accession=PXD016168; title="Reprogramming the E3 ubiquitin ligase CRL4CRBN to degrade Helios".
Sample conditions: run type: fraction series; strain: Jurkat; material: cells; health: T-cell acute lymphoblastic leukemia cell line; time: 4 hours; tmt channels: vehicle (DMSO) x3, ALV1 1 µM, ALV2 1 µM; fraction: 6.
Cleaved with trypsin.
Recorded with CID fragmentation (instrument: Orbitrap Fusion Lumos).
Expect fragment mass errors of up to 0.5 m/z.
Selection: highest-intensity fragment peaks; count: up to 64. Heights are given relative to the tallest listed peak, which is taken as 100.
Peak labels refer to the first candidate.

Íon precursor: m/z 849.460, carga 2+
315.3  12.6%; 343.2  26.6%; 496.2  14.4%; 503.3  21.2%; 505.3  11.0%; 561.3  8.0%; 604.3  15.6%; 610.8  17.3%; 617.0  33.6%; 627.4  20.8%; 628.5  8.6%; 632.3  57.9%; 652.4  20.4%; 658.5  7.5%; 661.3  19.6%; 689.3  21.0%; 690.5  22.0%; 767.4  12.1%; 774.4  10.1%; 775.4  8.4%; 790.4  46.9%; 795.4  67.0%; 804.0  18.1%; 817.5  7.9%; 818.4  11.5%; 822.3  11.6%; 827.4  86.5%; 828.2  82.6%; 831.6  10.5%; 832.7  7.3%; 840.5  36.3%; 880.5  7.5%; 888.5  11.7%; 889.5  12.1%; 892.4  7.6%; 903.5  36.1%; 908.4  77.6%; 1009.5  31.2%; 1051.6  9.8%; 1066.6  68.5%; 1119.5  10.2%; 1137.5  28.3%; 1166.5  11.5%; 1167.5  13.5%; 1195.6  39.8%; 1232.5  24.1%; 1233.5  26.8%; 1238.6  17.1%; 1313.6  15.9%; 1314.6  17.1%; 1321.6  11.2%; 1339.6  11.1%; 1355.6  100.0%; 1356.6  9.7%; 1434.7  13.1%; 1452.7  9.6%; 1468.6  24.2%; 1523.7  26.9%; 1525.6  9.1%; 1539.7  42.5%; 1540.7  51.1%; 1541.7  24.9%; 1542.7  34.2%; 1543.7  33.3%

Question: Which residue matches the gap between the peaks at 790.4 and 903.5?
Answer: The gap equals 113.1 and corresponds to leucine or isoleucine (L/I), which has a residue mass of 113.1.

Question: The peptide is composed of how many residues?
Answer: 12 residues in total.

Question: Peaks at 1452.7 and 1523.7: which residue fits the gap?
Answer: Observed 71.0, residue mass 71.0, matched to alanine (A).

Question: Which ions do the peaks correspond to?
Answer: 1355.6 -> y11, 908.4 -> b5, 1066.6 -> y9, 795.4 -> b4, 632.3 -> b3, 790.4 -> y7, 1195.6 -> y10, 840.5 -> parent-H2O++, 903.5 -> y8, 1009.5 -> b6, 1137.5 -> b7, 1523.7 -> b11, 343.2 -> b1, 503.3 -> b2, 689.3 -> y6, 1238.6 -> b8, 604.3 -> a3, 1434.7 -> b10-H2O, 315.3 -> a1, 767.4 -> a4, 1321.6 -> b9-H2O, 1339.6 -> b9, 1119.5 -> b7-H2O, 1356.6 -> y11 isotope, 1452.7 -> b10, 561.3 -> y5, 880.5 -> a5

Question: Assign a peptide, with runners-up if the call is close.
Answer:
1) [+229.1629]-LC[+57.0215]EYITQTTLAR	0.99

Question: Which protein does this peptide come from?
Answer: E3 ubiquitin-protein ligase MSL2 (MSL2, Q9HCI7), residues 106 to 117.

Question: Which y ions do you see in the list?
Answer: y5, y6, y7, y8, y9, y10 and y11.